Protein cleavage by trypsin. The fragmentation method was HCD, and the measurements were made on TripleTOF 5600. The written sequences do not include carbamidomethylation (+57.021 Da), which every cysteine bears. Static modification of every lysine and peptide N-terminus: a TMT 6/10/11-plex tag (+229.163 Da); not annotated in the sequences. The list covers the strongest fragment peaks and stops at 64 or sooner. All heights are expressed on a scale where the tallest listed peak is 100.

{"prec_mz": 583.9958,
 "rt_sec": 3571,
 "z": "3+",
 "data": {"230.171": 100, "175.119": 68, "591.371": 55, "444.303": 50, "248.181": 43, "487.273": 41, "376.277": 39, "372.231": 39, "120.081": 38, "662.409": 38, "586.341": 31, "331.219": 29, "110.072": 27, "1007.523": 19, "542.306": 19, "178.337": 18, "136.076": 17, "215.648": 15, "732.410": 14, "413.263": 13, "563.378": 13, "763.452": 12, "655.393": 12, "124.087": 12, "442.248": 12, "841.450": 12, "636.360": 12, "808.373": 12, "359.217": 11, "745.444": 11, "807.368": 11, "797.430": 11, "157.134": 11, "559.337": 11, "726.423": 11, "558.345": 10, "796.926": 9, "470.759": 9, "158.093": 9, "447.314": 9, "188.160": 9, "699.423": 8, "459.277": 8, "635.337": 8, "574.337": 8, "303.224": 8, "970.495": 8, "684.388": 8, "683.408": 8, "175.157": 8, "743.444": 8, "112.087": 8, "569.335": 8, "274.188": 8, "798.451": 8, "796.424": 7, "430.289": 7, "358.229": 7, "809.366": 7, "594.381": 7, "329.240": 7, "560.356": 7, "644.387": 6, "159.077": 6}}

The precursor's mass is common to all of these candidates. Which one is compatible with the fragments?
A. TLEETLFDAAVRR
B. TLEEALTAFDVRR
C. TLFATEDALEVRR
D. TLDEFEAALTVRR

Chosen: C (TLFATEDALEVRR).

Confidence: high, 98%
Peak assignments: 112.087 [imm. R-NH3], 120.081 [imm. F], 158.093 [y1-NH3], 175.119 [y1], 215.648 [y3++], 230.171 [intact tag], 303.224 [a1], 331.219 [b1], 372.231 [y6++], 413.263 [y3-NH3], 430.289 [y3], 444.303 [b2], 542.306 [y4-NH3], 559.337 [y4], 563.378 [a3], 591.371 [b3], 655.393 [y5-NH3], 662.409 [b4], 726.423 [y6-NH3], 745.444 [b5-H2O], 763.452 [b5], 841.450 [y7-NH3], 970.495 [y8-NH3], 1007.523 [b7]